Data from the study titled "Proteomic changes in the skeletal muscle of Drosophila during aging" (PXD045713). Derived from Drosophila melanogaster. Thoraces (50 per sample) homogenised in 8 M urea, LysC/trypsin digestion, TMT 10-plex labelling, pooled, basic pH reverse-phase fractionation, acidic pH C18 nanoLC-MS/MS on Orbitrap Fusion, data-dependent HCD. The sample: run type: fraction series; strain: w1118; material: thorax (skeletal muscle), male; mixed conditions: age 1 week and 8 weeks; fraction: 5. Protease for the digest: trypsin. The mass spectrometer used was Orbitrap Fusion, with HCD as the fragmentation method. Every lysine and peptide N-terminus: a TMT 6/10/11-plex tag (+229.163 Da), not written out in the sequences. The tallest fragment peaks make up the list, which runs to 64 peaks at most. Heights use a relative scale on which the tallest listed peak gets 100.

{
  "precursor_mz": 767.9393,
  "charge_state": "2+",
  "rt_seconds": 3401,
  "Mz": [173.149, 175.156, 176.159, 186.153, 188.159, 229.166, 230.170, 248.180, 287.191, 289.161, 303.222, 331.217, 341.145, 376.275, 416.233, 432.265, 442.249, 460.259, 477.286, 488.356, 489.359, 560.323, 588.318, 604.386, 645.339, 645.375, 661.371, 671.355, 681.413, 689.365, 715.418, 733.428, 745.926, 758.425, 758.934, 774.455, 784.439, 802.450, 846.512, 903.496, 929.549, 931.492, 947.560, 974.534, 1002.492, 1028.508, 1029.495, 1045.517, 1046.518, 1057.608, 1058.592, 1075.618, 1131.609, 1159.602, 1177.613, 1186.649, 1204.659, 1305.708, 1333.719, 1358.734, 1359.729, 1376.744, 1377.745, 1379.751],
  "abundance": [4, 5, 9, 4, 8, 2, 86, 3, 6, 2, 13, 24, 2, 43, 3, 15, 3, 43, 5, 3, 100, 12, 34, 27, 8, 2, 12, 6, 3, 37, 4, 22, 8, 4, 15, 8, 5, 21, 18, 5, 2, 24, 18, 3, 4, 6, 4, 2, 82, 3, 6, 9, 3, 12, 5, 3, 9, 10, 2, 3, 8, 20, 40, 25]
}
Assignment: TEQTLEDLK
ID confidence: very strong
Close rivals: none found
Modified residues: only the fixed ones
Calculated monoisotopic mass: 1533.8656 Da
Mass error: -1.0 ppm
Bond coverage: 8 of 8
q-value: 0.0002
Source protein: GM21396p (tex, Q8MSF3)
Taxon: Drosophila melanogaster
What each peak is: [(376.28, "y1"), (489.36, "y2"), (604.39, "y3"), (733.43, "y4"), (846.51, "y5"), (947.56, "y6"), (1075.62, "y7"), (1204.66, "y8"), (331.22, "b1"), (460.26, "b2"), (588.32, "b3"), (689.37, "b4"), (802.45, "b5"), (931.49, "b6"), (1046.52, "b7"), (1159.60, "b8"), (715.42, "y4-18"), (929.55, "y6-18"), (1057.61, "y7-18"), (1058.59, "y7-17"), (1186.65, "y8-18"), (442.25, "b2-18"), (671.36, "b4-18"), (784.44, "b5-18"), (1028.51, "b7-18"), (1029.50, "b7-17"), (303.22, "a1"), (432.27, "a2"), (560.32, "a3"), (661.37, "a4"), (774.46, "a5"), (903.50, "a6"), (1131.61, "a8"), (758.93, "parent-18^2"), (230.17, "intact tag")]